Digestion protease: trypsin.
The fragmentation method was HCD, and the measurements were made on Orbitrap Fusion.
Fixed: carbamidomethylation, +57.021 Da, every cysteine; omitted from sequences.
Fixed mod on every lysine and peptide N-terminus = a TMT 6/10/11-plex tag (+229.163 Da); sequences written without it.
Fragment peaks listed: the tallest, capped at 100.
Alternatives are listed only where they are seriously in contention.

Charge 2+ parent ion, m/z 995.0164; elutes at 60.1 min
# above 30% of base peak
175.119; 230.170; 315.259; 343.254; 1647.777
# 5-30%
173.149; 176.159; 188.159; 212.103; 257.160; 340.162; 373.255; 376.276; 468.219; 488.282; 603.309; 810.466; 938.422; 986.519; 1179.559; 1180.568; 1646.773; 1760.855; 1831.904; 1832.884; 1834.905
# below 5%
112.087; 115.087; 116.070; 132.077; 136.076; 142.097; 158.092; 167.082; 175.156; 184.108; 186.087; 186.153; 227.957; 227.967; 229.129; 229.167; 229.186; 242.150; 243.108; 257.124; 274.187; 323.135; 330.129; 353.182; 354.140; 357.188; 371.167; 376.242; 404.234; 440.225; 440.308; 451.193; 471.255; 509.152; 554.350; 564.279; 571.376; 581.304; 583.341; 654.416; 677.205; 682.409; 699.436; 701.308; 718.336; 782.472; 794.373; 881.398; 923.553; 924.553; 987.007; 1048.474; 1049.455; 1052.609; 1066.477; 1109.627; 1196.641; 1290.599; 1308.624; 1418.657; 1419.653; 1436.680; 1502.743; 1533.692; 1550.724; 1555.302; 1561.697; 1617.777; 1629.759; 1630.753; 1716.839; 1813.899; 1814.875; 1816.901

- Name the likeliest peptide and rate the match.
  LPNQQLQGYDDDVVR - almost certain

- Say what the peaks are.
  112.087 = Imm-R-NH3; 136.076 = Imm-Y; 158.092 = y1-NH3; 175.119 = y1; 184.108 = internal PN-CO; 186.087 = internal QG; 212.103 = internal PN; 229.129 = internal QQ-CO; 230.170 = intact tag; 242.150 = internal QL; 243.108 = internal NQ; 257.124 = internal QQ; 257.160 = y2-NH3; 274.187 = y2; 315.259 = a1; 330.129 = internal DDV; 340.162 = internal PNQ; 343.254 = b1; 371.167 = internal NQQ; 373.255 = y3; 440.308 = b2; 468.219 = internal PNQQ; 471.255 = y4-NH3; 488.282 = y4; 509.152 = internal YDDD; 554.350 = b3; 581.304 = internal PNQQL; 603.309 = y5; 654.416 = a4; 682.409 = b4; 701.308 = y6-NH3; 718.336 = y6; 782.472 = a5; 810.466 = b5; 881.398 = y7; 923.553 = b6; 924.553 = b6 isotope; 938.422 = y8; 1048.474 = y9-H2O; 1049.455 = y9-NH3; 1066.477 = y9; 1179.559 = y10; 1290.599 = y11-NH3; 1418.657 = y12-NH3; 1419.653 = y12-NH3 isotope; 1629.759 = y14-NH3; 1630.753 = y14-NH3 isotope; 1646.773 = y14

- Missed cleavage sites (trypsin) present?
  None present.

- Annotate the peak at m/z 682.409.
  For m/z 682.409, the assignment is b4: the first 4 residues (LPNQ), charge 1+.

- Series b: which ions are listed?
  b1, b2, b3, b4, b5 and b6.